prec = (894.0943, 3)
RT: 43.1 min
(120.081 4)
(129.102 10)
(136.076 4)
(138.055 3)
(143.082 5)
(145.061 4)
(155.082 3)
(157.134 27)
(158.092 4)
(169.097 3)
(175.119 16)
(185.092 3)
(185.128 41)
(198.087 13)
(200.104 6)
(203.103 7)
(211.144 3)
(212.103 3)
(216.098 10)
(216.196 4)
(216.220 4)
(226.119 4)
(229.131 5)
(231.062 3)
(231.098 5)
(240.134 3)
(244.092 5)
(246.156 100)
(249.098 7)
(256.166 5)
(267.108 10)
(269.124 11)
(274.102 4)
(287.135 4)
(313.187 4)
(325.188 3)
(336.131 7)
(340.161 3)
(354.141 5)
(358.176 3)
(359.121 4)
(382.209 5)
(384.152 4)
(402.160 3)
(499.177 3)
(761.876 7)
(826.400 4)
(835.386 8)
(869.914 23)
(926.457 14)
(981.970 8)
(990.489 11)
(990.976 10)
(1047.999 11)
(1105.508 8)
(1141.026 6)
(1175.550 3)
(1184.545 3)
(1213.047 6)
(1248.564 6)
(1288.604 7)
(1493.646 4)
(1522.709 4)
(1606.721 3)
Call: LAAGSADDQLSESTETLRGSTTQDAR
ID confidence: very high
Molecular formula: C106H178N34O47
Theoretical neutral mass: 2679.2584 Da
Mass error: +1.0 ppm
Share of listed intensity explained: 75%
Backbone bonds with an ion: 14 of 25
Neutral mass: 2679.261 Da
Order taken from the database: L1-A2, S13-R18, G19-D24
Peak annotations:
143.082 → int(AA)
145.061 → int(GS)
157.134 → a2
158.092 → y1-NH3
175.119 → y1
185.092 → int(TT-H2O)
185.128 → b2
198.087 → int(AGS-H2O)
200.104 → int(AAG)
203.103 → int(TT)
216.098 → int(AGS)
229.131 → y2-NH3
231.062 → int(DD)
231.098 → int(TE)
244.092 → int(DQ)
246.156 → y2
256.166 → b3
274.102 → int(SAD)
287.135 → y5-NH3^2+
313.187 → b4
359.121 → int(DDQ)
382.209 → b5-H2O
761.876 → y14^2+
826.400 → y15^2+
835.386 → y8
869.914 → y16^2+
926.457 → y17^2+
981.970 → y18-NH3^2+
990.489 → y18^2+
1047.999 → y19^2+
1105.508 → y20^2+
1141.026 → y21^2+
1175.550 → y22-H2O^2+
1184.545 → y22^2+
1213.047 → y23^2+
1248.564 → y24^2+

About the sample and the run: Recorded for this sample: material: conidial surface peptides (trypsin shaving); medium: potato dextrose agar. Peptides were generated by digestion with trypsin. Source instrument: Q Exactive HF.